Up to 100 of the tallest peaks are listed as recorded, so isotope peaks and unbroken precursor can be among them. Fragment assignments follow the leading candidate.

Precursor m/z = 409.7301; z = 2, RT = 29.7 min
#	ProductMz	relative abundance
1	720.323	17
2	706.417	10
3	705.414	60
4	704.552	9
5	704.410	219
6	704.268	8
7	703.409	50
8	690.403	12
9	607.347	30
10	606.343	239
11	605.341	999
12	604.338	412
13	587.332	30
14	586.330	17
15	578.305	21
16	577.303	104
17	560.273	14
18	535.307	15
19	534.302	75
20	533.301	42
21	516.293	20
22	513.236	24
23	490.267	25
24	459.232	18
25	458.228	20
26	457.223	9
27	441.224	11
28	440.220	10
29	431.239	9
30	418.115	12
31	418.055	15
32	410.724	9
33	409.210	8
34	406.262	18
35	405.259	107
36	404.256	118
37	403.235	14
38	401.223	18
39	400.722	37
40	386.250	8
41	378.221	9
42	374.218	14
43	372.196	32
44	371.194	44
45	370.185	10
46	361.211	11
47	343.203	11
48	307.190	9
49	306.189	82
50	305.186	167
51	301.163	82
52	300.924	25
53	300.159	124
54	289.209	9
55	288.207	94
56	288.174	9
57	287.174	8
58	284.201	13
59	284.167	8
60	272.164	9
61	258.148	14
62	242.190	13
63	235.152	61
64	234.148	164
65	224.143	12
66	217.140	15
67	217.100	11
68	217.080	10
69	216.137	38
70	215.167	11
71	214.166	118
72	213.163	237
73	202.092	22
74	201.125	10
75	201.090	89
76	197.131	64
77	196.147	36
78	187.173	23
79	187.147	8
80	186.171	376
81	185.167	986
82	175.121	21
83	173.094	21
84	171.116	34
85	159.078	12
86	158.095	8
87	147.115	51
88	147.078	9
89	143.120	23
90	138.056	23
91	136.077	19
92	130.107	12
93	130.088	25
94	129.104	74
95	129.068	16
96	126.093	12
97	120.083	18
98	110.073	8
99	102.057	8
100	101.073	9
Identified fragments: 175.121 (y1), 288.207 (y2), 403.235 (y3), 490.267 (y4), 577.303 (y5), 158.095 (y1-NH3), 560.273 (y5-NH3), 224.143 (b2-H2O), 513.236 (b5-H2O), 101.073 (a1), 400.722 (precursor-H2O++), 289.209 (y2 M+1), 401.223 (precursor-H2O++ M+1), 578.305 (y5 M+1)
Peptide candidates: {"QISSDLR": 0.90}
PTMs: none
Formula: C33H59N11O13
Share of listed intensity explained: 6%
Backbone bonds with an ion: 5 of 6
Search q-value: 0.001
Measured neutral mass: 817.446 Da
Likely interfering peptide: LVAEVASK, 2+, precursor 408.75. Ions: 147.115 (y1), 213.163 (b2), 234.148 (y2), 284.201 (b3), 305.186 (y3), 404.256 (y4), 533.301 (y5), 604.338 (y6), 703.409 (y7)

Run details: The sample: material: bacterial cells; medium: meat simulation medium; time: exponential growth phase. Enzyme used for proteolysis: trypsin. Spectra from Q Exactive HF-X, fragmentation method HCD.